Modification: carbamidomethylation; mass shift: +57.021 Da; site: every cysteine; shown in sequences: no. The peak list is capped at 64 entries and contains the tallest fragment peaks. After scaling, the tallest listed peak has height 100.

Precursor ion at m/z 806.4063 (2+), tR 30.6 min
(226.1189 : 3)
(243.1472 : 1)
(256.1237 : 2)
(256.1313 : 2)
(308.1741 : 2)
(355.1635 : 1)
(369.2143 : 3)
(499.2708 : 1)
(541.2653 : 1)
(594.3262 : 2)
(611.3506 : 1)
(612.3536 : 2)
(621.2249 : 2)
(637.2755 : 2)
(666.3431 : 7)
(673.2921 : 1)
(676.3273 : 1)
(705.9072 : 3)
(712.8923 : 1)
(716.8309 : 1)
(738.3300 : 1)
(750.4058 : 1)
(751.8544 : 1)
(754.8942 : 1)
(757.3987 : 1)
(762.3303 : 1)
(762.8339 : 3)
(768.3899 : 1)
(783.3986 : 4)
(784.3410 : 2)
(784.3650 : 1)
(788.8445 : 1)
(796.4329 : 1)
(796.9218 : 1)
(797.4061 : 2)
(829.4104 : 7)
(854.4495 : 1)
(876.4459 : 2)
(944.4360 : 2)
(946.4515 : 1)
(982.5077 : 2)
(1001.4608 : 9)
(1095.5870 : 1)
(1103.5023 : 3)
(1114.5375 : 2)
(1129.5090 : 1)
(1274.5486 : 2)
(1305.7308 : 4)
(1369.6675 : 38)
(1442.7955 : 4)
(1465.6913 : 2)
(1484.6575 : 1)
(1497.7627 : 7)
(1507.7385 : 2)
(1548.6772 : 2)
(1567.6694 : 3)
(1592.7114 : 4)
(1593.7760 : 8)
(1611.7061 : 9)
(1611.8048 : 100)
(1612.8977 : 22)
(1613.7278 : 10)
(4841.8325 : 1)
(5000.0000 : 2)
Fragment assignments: 666.3431: y6, 829.4104: y7 +Y, 944.4360: y8 +D, 1001.4608: y9 +G, 1114.5375: y10 +I, 1369.6675: y13 +PSA, 1497.7627: y14 +K, 243.1472: b2 +NK, 611.3506: b6, 783.3986: b8 +GD, 946.4515: b9 +Y, 1465.6913: b14, 676.3273: y13-H2O(2+), 226.1189: b2-NH3, 594.3262: b6-NH3, 797.4061: prec-H2O(2+), 1611.8048: prec, 256.1313: internal-PSA, 369.2143: internal-PSAI, 541.2653: internal-PSAIGD
Candidates, best first:
#1 NKPSAIGDYPSSTFK	99%
Modifications: none; Chemical formula: C72H110N18O24; Calculated mass: 1610.7940 Da; Mass error: +2.5 ppm; Cleavages seen: 8 of 14; Stretches of unproven order: P3-A5, P10-F14

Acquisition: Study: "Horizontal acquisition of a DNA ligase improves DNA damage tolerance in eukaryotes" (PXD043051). The sample derives from Adineta vaga. Experimental condition: material: whole animal soluble protein extract. Proteins were subjected to digestion with trypsin. Instrument for these spectra: timsTOF Pro.